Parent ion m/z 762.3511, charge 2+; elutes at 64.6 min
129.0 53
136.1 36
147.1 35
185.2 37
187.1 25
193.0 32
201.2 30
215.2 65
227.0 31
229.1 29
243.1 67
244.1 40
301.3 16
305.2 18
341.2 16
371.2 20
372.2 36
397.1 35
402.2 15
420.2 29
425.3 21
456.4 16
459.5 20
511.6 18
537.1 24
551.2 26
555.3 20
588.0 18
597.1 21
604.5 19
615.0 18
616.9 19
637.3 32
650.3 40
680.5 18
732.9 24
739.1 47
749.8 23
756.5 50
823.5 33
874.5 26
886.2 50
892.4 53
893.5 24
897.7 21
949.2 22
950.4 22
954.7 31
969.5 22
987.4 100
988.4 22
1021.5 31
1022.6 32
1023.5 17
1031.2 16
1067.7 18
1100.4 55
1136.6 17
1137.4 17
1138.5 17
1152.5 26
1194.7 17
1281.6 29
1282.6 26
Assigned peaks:
mz,ion
147.1,y1
305.2,y3
420.2,y4
551.2,y5
650.3,y6
892.4,y8
1021.5,y9
1152.5,y10
1281.6,y11
243.1,b2
372.2,b3
129.0,y1-H2O
402.2,y4-H2O
215.2,a2
874.5,b7 or y8-H2O
893.5,y8+i
1282.6,y11+i
Possible sequences:
- LEEMEEIVMDSAK [0.99]
Calculated mass: 1522.6895 Da | Precursor mass error: -1.2 ppm | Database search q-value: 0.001

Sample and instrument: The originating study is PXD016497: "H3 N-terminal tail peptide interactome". The sample was sourced from Xenopus laevis. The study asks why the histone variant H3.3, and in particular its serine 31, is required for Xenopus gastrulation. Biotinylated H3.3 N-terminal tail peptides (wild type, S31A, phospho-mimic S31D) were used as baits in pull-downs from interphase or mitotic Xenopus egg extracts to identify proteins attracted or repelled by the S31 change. Recorded for this sample: material: egg extract; extract: biotinylated H3.3 N-terminal tail peptide pull-down, streptavidin beads. Proteolysis: trypsin. Setup: Orbitrap Fusion, HCD. Fragment masses are of low resolution, good to about 0.5 m/z.